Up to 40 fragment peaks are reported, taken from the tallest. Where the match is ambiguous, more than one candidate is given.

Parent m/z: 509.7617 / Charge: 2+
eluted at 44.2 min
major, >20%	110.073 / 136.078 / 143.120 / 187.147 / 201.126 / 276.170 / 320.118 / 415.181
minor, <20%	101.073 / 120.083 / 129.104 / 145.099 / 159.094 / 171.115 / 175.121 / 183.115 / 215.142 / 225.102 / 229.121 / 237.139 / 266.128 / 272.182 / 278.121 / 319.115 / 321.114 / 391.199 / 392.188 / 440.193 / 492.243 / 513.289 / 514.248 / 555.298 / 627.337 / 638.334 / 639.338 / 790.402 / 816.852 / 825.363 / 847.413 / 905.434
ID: IDYIVHQM
Match confidence: almost certain, 99%
Other contenders: n/a
Chemical formula: C46H71N11O13S
Monoisotopic mass: 1017.4954 Da
Share of listed intensity explained: 30%
Backbone bonds with an ion: 6 of 7
Peptide ends: one end was not made by the enzyme
Matched peaks: 278.121 y2; 415.181 y3; 514.248 y4; 627.337 y5; 790.402 y6; 905.434 y7; 229.121 b2; 392.188 b3; 201.126 a2; 513.289 int. YIVH; 101.073 Q immonium; 110.073 H immonium; 136.078 Y immonium

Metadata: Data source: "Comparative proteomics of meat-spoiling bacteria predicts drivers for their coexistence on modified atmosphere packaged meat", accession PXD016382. Sample details: material: bacterial cells; medium: meat simulation medium; time: exponential growth phase. Proteolysis: trypsin. Instrument: Q Exactive HF-X (fragmentation by HCD).